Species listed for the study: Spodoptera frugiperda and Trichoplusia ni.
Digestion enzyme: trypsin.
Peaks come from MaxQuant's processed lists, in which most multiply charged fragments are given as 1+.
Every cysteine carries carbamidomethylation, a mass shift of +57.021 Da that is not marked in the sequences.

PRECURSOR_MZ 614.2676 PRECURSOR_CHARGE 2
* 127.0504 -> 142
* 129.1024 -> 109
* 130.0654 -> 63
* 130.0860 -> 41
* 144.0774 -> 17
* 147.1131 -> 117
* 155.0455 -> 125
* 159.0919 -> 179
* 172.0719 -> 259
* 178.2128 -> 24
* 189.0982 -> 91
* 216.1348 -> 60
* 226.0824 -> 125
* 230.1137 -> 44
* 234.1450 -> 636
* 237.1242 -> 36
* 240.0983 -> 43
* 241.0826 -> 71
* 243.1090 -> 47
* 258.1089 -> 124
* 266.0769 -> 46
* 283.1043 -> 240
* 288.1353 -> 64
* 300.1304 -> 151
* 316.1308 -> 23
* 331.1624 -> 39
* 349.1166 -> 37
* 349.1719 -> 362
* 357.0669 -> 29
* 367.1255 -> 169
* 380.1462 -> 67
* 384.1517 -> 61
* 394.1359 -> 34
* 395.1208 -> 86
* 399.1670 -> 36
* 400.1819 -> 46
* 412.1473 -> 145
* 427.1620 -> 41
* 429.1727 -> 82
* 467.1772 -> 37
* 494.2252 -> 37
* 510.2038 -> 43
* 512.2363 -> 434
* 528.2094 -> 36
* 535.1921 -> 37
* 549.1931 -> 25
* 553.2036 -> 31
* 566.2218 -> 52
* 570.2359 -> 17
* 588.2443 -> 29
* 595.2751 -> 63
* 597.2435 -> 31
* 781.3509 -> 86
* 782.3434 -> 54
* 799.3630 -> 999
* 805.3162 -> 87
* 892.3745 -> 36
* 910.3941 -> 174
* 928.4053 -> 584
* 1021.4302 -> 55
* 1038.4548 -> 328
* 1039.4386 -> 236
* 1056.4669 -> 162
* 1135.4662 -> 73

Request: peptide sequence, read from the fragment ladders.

The precursor has m/z 614.2676 and charge 2+, which gives a neutral mass of 1226.521 Da.

y series from the C-terminal end, starting value H2O + H+ (19.018):
y1 147.1131: +128.0953 = K
y2 234.1450: +87.0319 = S
y3 349.1719: +115.0269 = D
y4 512.2363: +163.0644 = Y
y6 799.3630: +287.1267 = a gap that may be M + R, or T + W (this step gives no order)
y7 928.4053: +129.0423 = E
y8 1056.4669: +128.0616 = Q
Last y ion to MH+: 171.06 = a gap that may be G + N (this step gives no order)

b series, N-terminal residue first, counted from a proton (1.007):
b2 172.0719: +171.0646 = a gap that may be G + N (this step gives no order)
b3 300.1304: +128.0585 = Q
b4 429.1727: +129.0423 = E

Together the steps give <gap 171.0646>QE<gap 287.1267>YDSK, with each open stretch written as its mass.

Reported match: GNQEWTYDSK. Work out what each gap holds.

The gap of 171.0646 is GN, calculated 171.064.
The gap of 287.1267 is WT, calculated 287.127.
The peptide's calculated mass is 1226.520 Da.

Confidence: 99%
Fragment matches: 129.10 (y1-H2O), 130.09 (y1-NH3), 144.08 (a2), 147.11 (y1), 155.05 (b2-NH3), 159.09 (imm. W), 172.07 (b2), 216.13 (y2-H2O), 230.11 (int. QE-CO), 234.15 (y2), 240.10 (int. QE-H2O), 243.11 (int. NQ), 258.11 (int. QE), 283.10 (b3-NH3), 288.14 (int. WT), 300.13 (b3), 316.13 (int. EW), 331.16 (y3-H2O), 349.17 (y3), 380.15 (int. TYD), 400.18 (y6(2+)), 412.15 (b4-NH3), 429.17 (b4), 467.18 (int. TYDS), 494.23 (y4-H2O), 512.24 (y4), 566.22 (int. WTYD), 595.28 (y5-H2O), 597.24 (b5-H2O), 781.35 (y6-H2O), 782.34 (y6-NH3), 799.36 (y6), 910.39 (y7-H2O), 928.41 (y7), 1038.45 (y8-H2O), 1039.44 (y8-NH3), 1056.47 (y8)